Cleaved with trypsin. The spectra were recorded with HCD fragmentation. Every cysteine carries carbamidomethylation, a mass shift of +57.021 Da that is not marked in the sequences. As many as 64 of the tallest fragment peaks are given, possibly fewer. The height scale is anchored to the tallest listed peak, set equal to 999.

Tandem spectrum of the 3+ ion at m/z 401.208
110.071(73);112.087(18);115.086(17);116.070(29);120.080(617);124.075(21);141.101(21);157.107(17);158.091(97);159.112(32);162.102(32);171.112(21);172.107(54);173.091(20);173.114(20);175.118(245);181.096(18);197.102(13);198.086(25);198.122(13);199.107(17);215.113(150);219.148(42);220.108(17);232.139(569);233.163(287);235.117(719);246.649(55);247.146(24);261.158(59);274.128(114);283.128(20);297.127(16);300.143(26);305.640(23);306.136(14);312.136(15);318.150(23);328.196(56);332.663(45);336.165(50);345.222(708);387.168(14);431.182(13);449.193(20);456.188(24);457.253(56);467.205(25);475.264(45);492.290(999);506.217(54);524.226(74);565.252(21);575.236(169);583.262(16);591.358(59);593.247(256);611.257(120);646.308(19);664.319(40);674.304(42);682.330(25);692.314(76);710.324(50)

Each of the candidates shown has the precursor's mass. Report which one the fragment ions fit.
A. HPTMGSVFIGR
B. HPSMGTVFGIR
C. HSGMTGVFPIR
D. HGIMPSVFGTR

A

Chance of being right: 99%
What each peak is: Imm-H = 110.07 | Imm-R-NH3 = 112.09 | Imm-F = 120.08 | y1-H2O = 157.11 | y1-NH3 = 158.09 | int. IG = 171.11 | y3^2 = 173.11 | y1 = 175.12 | int. PT-H2O = 181.10 | int. PT = 199.11 | y2-NH3 = 215.11 | y2 = 232.14 | int. FI-CO = 233.16 | b2 = 235.12 | y4^2 = 246.65 | int. FI = 261.16 | b6-H2O^2 = 297.13 | b6^2 = 306.14 | b3-H2O = 318.15 | y3-NH3 = 328.20 | b3 = 336.17 | y3 = 345.22 | int. PTMG = 387.17 | b4-H2O = 449.19 | b4 = 467.21 | y4-NH3 = 475.26 | y4 = 492.29 | b5-H2O = 506.22 | b5 = 524.23 | a6 = 583.26 | y5 = 591.36 | b6-H2O = 593.25 | b6 = 611.26 | a7 = 682.33 | b7-H2O = 692.31 | b7 = 710.32